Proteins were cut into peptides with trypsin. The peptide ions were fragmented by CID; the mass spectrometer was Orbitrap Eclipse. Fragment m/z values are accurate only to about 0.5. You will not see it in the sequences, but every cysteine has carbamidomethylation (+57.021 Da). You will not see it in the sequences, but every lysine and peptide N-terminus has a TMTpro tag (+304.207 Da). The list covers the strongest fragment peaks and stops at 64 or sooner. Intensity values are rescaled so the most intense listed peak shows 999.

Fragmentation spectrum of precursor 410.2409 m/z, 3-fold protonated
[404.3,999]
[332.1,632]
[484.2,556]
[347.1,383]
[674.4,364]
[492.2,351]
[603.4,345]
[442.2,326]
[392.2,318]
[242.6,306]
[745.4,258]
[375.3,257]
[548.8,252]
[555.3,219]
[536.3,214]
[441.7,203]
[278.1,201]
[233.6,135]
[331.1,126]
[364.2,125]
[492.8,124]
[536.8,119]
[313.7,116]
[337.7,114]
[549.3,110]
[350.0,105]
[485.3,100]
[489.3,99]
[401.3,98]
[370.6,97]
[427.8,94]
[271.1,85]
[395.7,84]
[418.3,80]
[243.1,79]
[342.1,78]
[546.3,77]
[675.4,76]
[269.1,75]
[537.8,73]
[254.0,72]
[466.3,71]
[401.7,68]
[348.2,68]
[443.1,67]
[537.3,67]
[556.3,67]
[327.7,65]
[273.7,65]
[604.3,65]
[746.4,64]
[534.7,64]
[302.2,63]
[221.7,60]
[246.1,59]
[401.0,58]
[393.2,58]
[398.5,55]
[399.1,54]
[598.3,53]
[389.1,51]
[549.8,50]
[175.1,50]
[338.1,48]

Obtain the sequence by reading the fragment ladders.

Precursor (3+) at m/z 410.2409: neutral mass 1227.701 Da.

Here is the y series, read from the C-terminus and starting from water plus a proton (19.018):
y1 175.1: +156.1 = R
y2 246.1: +71.0 = A
y3 347.1: +101.0 = T
y4 484.2: +137.1 = H
y5 555.3: +71.1 = A
Step from the final y ion to the whole peptide (MH+): 673.4 = a gap, not read here

b series, read from the N-terminus, starting from a proton (1.007):
b1 418.3: +417.3 = L/I with the terminal +304.21
b2 489.3: +71.0 = A
b3 546.3: +57.0 = G
b4 603.4: +57.1 = G
b5 674.4: +71.0 = A
b6 745.4: +71.0 = A

The peptide comes out as LAGGAAHTAR, calculated mass 1227.701 Da. Caveat: nothing in these steps tells L from I.

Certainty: secure, 99%
What each peak is: 175.1 = y1, 246.1 = y2, 347.1 = y3, 484.2 = y4, 242.6 = y4++, 555.3 = y5, 278.1 = y5++, 313.7 = y6++, 370.6 = y8++, 418.3 = b1, 489.3 = b2, 546.3 = b3, 603.4 = b4, 674.4 = b5, 337.7 = b5++, 745.4 = b6, 442.2 = b7++, 492.2 = b8++, 466.3 = y4-H2O, 364.2 = b6-H2O++, 404.3 = precursor-H2O+++, 485.3 = y4 iso1, 556.3 = y5 iso1, 604.3 = b4 iso1, 675.4 = b5 iso1, 746.4 = b6 iso1